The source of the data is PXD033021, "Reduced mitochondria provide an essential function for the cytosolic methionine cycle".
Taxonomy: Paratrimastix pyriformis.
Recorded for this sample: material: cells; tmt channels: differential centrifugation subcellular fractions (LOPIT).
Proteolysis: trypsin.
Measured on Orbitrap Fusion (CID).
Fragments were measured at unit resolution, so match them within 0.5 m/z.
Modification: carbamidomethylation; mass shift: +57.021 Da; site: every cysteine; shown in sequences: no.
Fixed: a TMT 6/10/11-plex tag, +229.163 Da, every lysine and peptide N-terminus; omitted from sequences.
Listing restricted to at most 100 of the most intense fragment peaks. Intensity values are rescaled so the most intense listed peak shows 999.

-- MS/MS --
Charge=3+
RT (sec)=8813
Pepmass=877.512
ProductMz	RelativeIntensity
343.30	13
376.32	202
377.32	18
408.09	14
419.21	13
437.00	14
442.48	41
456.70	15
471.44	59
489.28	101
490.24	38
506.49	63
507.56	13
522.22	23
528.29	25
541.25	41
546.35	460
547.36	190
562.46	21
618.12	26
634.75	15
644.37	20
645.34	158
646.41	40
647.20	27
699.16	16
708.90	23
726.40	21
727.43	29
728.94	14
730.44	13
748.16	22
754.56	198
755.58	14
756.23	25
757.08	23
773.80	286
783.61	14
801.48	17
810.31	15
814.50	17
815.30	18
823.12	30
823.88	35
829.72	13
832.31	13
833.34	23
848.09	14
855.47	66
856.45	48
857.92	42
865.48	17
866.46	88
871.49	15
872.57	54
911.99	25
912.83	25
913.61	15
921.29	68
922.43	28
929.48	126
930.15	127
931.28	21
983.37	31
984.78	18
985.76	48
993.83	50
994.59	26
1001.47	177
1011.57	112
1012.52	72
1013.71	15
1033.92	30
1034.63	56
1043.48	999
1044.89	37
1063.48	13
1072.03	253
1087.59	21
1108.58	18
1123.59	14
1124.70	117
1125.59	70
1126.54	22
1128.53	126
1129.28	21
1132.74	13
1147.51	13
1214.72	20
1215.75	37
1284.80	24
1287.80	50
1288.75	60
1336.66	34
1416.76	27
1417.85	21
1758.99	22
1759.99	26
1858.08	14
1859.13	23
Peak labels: y1 +K at 376.32, y2 +L at 489.28, y3 +G at 546.35, y4 +V at 645.34, y6 +VQ at 872.57, y7 +I at 985.76, b5 at 726.40, b6 +E at 855.47, b8 +GV at 1011.57, b9 +L at 1124.70, b10 +Y at 1287.80, b10 2+ at 644.37, b11 +E at 1416.76, b11 2+ at 708.90, b15 2+ at 929.48, b17 2+ +QV at 1043.48, b18 2+ +G at 1072.03, b19 2+ +L at 1128.53, y3-H2O at 528.29, y16-NH3 2+ or y16-H2O 2+ at 1001.47, y1 13C at 377.32, y2 13C at 490.24, y3 13C at 547.36, y4 13C at 646.41, b8 13C at 1012.52, b9 13C at 1125.59, b11 13C at 1417.85
Top hit: LVVANEGVLYEDNIVQVGLK
Confidence in the match: 0.99
Runners-up: nothing close
Calculated monoisotopic mass: 2629.5096 Da
Residues the ladder does not order: L1-N5, G7-V8, D12-N13